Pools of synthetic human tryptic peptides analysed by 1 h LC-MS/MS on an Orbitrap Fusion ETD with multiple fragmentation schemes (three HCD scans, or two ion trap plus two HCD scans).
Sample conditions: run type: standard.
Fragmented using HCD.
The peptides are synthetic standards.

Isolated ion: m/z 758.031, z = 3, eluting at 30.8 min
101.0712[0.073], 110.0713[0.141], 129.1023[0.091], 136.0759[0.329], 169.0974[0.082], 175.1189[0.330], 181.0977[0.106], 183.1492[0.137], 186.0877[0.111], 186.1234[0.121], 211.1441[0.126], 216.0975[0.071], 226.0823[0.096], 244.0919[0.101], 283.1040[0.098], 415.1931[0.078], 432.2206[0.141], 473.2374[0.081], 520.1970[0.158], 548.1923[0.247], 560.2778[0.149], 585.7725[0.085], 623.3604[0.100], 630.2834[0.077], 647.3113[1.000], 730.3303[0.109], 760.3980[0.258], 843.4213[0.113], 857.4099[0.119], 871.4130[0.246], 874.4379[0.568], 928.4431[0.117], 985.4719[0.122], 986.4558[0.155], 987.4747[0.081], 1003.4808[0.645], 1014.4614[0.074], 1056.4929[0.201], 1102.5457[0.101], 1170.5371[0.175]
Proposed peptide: YC[+57.0215]SHPLLGQNVENISQQER
Reliability: confident, 99%
Monoisotopic mass: 2271.0702 Da
Intensity explained: 87%
Bonds covered: 12 of 18
Precursor neutral mass: 2271.071 Da
Labelled peaks: 101.07: immonium Q; 110.07: immonium H; 136.08: immonium Y; 175.12: y1; 183.15: PL-CO internal; 186.09: GQ internal; 211.14: PL internal; 216.10: SQ internal; 226.08: EN-H2O internal; 244.09: EN internal; 415.19: y3-NH3; 432.22: y3; 520.20: a4; 548.19: b4; 560.28: y4; 585.77: b10^2; 630.28: y5-NH3; 647.31: y5; 760.40: y6; 843.42: a7; 857.41: y7-NH3; 871.41: b7; 874.44: y7; 928.44: b8; 985.47: y8-H2O; 986.46: y8-NH3; 1003.48: y8; 1056.49: b9; 1102.55: y9; 1170.54: b10